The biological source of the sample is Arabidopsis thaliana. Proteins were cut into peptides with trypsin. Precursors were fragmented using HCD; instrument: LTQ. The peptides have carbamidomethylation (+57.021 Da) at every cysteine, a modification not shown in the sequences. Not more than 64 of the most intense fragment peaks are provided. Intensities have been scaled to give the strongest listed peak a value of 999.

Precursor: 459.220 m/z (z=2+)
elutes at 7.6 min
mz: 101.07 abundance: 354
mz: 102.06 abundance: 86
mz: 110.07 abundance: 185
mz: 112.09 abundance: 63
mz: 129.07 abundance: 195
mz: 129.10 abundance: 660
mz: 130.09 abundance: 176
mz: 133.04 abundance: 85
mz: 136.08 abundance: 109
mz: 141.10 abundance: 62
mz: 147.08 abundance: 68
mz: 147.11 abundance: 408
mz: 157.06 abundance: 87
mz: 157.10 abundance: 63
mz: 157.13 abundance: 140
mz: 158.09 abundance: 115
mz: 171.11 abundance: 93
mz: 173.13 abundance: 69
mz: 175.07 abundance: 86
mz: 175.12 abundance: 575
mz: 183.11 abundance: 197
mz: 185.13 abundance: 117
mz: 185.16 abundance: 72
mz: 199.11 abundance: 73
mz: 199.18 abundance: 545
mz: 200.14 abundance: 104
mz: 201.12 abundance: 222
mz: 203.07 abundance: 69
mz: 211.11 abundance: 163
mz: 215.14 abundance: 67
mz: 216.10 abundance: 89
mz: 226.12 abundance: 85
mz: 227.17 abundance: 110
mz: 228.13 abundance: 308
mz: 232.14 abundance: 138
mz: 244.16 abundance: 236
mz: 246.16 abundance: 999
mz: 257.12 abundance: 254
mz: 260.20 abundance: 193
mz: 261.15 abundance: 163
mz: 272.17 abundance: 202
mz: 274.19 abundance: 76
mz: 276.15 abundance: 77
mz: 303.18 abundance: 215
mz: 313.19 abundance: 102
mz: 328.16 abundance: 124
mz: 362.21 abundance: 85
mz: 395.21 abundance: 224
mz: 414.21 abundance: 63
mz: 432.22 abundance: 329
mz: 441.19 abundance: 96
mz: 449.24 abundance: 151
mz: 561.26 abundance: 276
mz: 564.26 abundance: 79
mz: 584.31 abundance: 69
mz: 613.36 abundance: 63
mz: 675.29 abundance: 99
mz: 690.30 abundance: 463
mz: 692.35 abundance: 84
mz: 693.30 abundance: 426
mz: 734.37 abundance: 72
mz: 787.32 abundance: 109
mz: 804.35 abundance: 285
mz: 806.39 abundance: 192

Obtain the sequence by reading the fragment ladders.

For the precursor at m/z 459.220 in charge state 2+, the neutral mass is 916.425 Da.

y ladder as read from the C-terminus, with water plus a proton (19.018) as the base:
y1 175.12: +156.10 = R
y2 232.14: +57.02 = G
y3 303.18: +71.04 = A
y4 432.22: +129.04 = E
y5 561.26: +129.04 = E
y6 690.30: +129.04 = E
y7 804.35: +114.05 = N
Mass difference, last y ion to MH+: 113.08 = L/I

For the matched peptide, LNEEEAGR, the calculated mass is 916.425 Da. Caveat: nothing in these steps tells L from I.

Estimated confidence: almost certain
Annotation: y1 (175.12) | y2 (232.14) | y3 (303.18) | y4 (432.22) | y5 (561.26) | y6 (690.30) | y7 (804.35) | b2 (228.13) | y1-NH3 (158.09) | y4-H2O (414.21) | y7-NH3 (787.32) | b2-NH3 (211.11) | a2 (200.14) | immonium E (102.06) | immonium R-NH3 (112.09)